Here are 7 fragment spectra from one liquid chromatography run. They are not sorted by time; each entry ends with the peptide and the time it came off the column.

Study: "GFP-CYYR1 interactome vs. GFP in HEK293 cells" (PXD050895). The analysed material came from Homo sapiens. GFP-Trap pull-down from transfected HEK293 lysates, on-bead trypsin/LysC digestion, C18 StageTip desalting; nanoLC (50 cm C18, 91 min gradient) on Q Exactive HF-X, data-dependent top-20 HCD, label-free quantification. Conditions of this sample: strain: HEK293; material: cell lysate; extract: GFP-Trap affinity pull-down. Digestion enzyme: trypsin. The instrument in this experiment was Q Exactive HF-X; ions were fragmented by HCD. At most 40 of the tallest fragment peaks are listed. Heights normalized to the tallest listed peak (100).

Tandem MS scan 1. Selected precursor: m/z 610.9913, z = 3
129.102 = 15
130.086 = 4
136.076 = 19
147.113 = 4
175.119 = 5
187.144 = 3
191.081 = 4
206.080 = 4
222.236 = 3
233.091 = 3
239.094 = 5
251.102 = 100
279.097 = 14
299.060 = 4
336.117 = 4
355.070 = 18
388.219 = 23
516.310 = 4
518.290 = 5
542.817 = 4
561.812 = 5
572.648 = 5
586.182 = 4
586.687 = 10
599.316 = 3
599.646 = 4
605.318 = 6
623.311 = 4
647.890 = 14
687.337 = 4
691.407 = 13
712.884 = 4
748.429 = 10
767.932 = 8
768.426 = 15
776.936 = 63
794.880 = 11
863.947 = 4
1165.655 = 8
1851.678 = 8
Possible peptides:
* DYGNSPLHRFKKPGSK - 99%
Peak assignments: [(129.102, "y1-H2O"), (130.086, "y1-NH3"), (136.076, "Y immonium"), (147.113, "y1"), (251.102, "a2"), (279.097, "b2"), (336.117, "b3"), (388.219, "y4"), (516.310, "y5"), (518.290, "y14^3"), (542.817, "y9^2"), (572.648, "y15^3"), (605.318, "precursor-NH3^3"), (647.890, "y11^2"), (691.407, "y12^2"), (748.429, "y13^2"), (767.932, "y14-H2O^2"), (768.426, "y14-NH3^2"), (776.936, "y14^2")]
RT (min): 24.2

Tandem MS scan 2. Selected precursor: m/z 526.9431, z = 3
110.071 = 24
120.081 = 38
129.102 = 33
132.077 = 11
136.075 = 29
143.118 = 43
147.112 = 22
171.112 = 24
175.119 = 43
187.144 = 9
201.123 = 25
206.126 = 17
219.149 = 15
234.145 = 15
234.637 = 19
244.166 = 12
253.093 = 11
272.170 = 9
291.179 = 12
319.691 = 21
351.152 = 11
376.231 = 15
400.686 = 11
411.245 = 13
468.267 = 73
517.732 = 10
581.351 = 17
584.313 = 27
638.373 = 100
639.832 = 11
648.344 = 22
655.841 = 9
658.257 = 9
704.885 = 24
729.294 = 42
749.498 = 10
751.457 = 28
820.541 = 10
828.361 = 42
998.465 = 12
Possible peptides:
* NQDHYAVLGLGHVR - 99%
Peak assignments: [(110.071, "H immonium"), (136.075, "Y immonium"), (143.118, "int. AV-CO"), (171.112, "int. AV"), (175.119, "y1"), (206.126, "y3^2"), (234.637, "y4^2"), (253.093, "int. DH"), (291.179, "y5^2"), (319.691, "y6^2"), (376.231, "y7^2"), (411.245, "y3"), (468.267, "y4"), (581.351, "y5"), (638.373, "y6"), (658.257, "b5"), (729.294, "b6"), (751.457, "y7"), (828.361, "b7"), (998.465, "b9")]
RT (min): 39.1

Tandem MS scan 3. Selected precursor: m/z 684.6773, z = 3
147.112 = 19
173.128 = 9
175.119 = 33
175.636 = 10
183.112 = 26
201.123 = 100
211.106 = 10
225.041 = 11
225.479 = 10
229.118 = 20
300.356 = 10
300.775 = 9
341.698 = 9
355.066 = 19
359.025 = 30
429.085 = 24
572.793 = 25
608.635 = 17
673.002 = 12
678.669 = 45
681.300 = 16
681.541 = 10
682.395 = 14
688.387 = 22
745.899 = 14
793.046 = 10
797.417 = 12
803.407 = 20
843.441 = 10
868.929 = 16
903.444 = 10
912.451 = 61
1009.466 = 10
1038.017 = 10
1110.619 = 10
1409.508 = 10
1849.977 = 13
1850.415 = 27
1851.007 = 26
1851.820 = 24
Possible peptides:
* EVSMDDHKLSLDELHRK - 99%
Peak assignments: [(147.112, "y1"), (201.123, "a2"), (211.106, "b2-H2O"), (229.118, "b2"), (341.698, "y5^2"), (608.635, "y15^3"), (678.669, "precursor-H2O^3"), (682.395, "y5"), (688.387, "y11^2"), (745.899, "y12^2"), (797.417, "y6"), (803.407, "y13^2"), (868.929, "y14^2"), (903.444, "y15-H2O^2"), (912.451, "y15^2"), (1110.619, "y9")]
RT (min): 36.7

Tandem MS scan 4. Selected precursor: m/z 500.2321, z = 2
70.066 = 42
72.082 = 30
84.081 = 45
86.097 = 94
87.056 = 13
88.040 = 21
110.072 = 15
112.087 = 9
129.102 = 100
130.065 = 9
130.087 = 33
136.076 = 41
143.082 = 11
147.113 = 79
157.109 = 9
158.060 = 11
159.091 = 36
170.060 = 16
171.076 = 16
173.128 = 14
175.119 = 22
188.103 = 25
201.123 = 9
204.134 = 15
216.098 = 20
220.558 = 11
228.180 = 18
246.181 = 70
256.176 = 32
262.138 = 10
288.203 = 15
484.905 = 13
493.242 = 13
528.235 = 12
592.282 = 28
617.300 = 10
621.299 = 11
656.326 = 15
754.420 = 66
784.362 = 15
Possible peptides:
* NTYQSAMGK - 99%
Peak assignments: [(84.081, "K-NH3 immonium"), (87.056, "a1"), (129.102, "y1-H2O"), (130.087, "y1-NH3"), (136.076, "Y immonium"), (147.113, "y1"), (188.103, "a2"), (204.134, "y2"), (216.098, "b2"), (493.242, "y5"), (621.299, "y6"), (784.362, "y7")]
RT (min): 22.2

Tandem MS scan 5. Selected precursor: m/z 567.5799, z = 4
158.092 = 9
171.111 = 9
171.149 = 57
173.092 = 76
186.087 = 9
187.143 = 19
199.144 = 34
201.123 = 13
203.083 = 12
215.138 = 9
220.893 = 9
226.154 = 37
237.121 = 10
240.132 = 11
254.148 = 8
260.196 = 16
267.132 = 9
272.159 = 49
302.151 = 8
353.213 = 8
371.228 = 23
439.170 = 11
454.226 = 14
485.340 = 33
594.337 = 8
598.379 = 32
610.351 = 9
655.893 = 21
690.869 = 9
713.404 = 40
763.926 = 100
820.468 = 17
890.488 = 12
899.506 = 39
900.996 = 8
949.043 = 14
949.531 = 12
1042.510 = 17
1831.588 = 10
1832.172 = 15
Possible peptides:
* TAVVVGTITDDVRVQEVPKLK - 99%
Peak assignments: [(171.111, "int. AV"), (171.149, "int. VV-CO"), (173.092, "b2"), (187.143, "int. TI-CO"), (199.144, "int. VV"), (215.138, "int. TI"), (226.154, "int. PK"), (254.148, "b3-H2O"), (260.196, "y2"), (272.159, "b3"), (353.213, "b4-H2O"), (371.228, "b4"), (454.226, "int. QEVP"), (485.340, "y4"), (598.379, "y10^2"), (610.351, "b7-H2O"), (655.893, "y11^2"), (713.404, "y12^2"), (763.926, "y13^2"), (820.468, "y14^2"), (899.506, "y16^2"), (949.043, "y17^2")]
RT (min): 60.3

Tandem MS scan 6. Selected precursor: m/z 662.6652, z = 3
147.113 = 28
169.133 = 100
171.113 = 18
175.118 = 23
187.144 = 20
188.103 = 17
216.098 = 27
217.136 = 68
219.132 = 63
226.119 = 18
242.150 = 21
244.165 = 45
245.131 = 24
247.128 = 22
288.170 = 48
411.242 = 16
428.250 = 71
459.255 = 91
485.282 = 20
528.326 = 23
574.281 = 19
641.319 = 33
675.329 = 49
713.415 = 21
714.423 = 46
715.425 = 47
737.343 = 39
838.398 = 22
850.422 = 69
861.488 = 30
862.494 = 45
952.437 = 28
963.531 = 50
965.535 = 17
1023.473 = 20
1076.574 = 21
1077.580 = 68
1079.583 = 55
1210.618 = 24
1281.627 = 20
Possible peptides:
* KYSDVSGLLANYTDPQSK - 99%
Peak assignments: [(147.113, "y1"), (459.255, "y4"), (574.281, "y5"), (675.329, "y6"), (737.343, "b7"), (838.398, "y7"), (850.422, "b8"), (952.437, "y8"), (1023.473, "y9")]
RT (min): 60.5

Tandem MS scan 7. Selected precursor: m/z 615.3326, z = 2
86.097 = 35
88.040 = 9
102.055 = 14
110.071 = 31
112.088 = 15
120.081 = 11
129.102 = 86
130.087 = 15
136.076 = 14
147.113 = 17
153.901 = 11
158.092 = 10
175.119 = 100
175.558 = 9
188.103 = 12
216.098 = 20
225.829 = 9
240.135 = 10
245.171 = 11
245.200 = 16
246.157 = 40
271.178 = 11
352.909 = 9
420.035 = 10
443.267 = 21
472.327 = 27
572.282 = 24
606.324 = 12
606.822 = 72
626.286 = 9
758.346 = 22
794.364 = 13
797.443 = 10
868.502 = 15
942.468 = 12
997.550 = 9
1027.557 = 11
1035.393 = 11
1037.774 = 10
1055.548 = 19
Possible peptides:
* NTEAARDAILR - 99%
Peak assignments: [(86.097, "L/I immonium"), (88.040, "D immonium"), (102.055, "E immonium"), (112.088, "R-NH3 immonium"), (158.092, "y1-NH3"), (175.119, "y1"), (188.103, "a2"), (216.098, "b2"), (271.178, "y2-NH3"), (443.267, "y8^2"), (472.327, "y4"), (606.324, "precursor-H2O^2"), (606.822, "precursor-NH3^2"), (626.286, "b6-NH3"), (758.346, "b7"), (868.502, "y8-NH3"), (942.468, "b9"), (997.550, "y9-NH3"), (1027.557, "a10"), (1055.548, "b10")]
RT (min): 27.5